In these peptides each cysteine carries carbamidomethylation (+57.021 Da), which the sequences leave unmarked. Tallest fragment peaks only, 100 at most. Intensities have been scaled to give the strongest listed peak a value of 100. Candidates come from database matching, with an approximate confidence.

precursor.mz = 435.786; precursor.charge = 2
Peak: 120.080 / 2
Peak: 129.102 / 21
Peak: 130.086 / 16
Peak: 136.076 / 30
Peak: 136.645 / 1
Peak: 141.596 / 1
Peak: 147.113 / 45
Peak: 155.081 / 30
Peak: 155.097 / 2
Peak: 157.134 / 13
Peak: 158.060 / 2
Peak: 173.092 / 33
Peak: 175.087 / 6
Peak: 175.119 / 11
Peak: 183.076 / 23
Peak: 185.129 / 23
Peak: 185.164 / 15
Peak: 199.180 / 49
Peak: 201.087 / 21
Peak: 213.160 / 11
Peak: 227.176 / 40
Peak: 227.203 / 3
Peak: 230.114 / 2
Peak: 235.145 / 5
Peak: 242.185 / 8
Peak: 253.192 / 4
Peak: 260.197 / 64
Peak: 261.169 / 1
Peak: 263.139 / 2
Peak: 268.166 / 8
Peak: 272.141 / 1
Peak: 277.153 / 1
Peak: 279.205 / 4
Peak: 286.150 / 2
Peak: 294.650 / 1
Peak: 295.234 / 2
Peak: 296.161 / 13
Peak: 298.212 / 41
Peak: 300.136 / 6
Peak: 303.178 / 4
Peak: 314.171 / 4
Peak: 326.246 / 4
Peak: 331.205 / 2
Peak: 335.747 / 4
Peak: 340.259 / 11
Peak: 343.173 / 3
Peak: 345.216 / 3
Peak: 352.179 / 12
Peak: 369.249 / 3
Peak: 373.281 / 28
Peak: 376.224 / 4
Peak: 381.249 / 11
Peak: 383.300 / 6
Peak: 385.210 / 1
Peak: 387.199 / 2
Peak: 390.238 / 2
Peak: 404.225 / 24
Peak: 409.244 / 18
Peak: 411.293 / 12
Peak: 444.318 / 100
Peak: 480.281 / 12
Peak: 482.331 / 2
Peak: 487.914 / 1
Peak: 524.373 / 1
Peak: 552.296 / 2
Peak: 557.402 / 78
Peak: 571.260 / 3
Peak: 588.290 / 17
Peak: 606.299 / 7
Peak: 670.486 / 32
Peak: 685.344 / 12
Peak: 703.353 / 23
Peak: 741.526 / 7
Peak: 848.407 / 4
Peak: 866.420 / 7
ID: EALLAILK, very high, 99%
PTMs: none | Elemental formula: C41H75N9O11 | Monoisotopic mass: 869.5586 Da | Intensity explained: 68% | Cleavages seen: 7 of 7 | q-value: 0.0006 | Neutral mass: 869.557 Da | Stretches of unproven order: none
Peak assignments: 129.10 = y1-H2O | 130.09 = y1-NH3 | 147.11 = y1 | 157.13 = internal AL-CO | 173.09 = a2 | 183.08 = b2-H2O | 185.13 = internal AL | 199.18 = internal LL-CO | 201.09 = b2 | 227.18 = internal LL | 242.19 = y2-H2O | 260.20 = y2 | 279.21 = y5 2+ | 296.16 = b3-H2O | 298.21 = internal ALL | 314.17 = b3 | 335.75 = y6 2+ | 369.25 = internal ALLA | 373.28 = y3 | 409.24 = b4-H2O | 444.32 = y4 | 480.28 = b5-H2O | 557.40 = y5 | 670.49 = y6 | 741.53 = y7

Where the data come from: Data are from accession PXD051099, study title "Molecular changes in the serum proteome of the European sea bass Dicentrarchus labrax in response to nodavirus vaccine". organism=Dicentrarchus labrax. Experimental condition: material: blood serum. Proteolysis: trypsin. Instrument = Orbitrap Exploris 480.